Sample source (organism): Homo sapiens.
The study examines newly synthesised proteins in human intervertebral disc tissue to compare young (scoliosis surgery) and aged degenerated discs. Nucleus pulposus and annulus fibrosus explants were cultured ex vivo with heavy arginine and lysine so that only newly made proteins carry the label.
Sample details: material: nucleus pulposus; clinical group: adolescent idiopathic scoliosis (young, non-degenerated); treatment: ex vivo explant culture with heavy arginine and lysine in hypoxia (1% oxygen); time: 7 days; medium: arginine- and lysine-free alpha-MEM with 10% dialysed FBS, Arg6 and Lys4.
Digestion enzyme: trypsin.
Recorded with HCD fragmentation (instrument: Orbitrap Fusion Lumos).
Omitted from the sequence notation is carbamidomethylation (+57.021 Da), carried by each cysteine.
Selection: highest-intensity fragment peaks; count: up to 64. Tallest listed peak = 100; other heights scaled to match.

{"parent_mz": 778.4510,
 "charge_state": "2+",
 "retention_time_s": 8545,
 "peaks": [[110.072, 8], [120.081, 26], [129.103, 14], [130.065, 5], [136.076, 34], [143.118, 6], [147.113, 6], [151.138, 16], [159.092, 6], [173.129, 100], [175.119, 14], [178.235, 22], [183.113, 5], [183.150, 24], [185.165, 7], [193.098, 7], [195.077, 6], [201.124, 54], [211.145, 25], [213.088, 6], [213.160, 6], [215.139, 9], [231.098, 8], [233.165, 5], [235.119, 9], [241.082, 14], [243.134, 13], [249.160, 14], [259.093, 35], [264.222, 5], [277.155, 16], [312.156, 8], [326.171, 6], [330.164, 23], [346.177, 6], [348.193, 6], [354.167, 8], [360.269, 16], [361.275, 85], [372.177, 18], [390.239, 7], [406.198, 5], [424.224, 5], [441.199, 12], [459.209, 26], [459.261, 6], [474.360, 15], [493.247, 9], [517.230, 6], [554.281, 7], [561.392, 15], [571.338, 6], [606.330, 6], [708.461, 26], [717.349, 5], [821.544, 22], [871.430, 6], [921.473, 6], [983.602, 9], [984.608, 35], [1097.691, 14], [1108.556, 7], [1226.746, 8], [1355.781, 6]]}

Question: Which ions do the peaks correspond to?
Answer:
mz,ion
151.138,y1+ +K[Label:2H(4)]
264.222,y2+ +I
361.275,y3+ +P
474.360,y4+ +L
561.392,y5+ +S
708.461,y6+ +F
821.544,y7+ +L
984.608,y8+ +Y
1097.691,y9+ +I
1226.746,y10+ +E
1355.781,y11+ +E
201.124,b2+ +SL
330.164,b3+ +E
459.209,b4+ +E
183.113,b2-H2O+
312.156,b3-H2O+
441.199,b4-H2O+
554.281,b5-H2O+
717.349,b6-H2O+
173.129,a2+
183.150,int(LP-CO)
211.145,int(LP)
215.139,int(LE-CO)
231.098,int(EE-CO)
241.082,int(EE-H2O)
243.134,int(LE)
249.160,int(IY-CO)
259.093,int(EE)
277.155,int(IY)
348.193,int(LFS)
354.167,int(LEE-H2O)
372.177,int(LEE)
390.239,int(IYL)
406.198,int(EIY)
424.224,int(YLF)
120.081,imm F
136.076,imm Y

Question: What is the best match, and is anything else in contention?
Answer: SLEEIYLFSLPIK[Label:2H(4)] (confident)

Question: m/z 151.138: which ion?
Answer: At m/z 151.138: y1+, corresponding to the last residue (K), charge 1+.

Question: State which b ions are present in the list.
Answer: b2, b3 and b4.

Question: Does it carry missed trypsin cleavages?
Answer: Missed cleavages: none.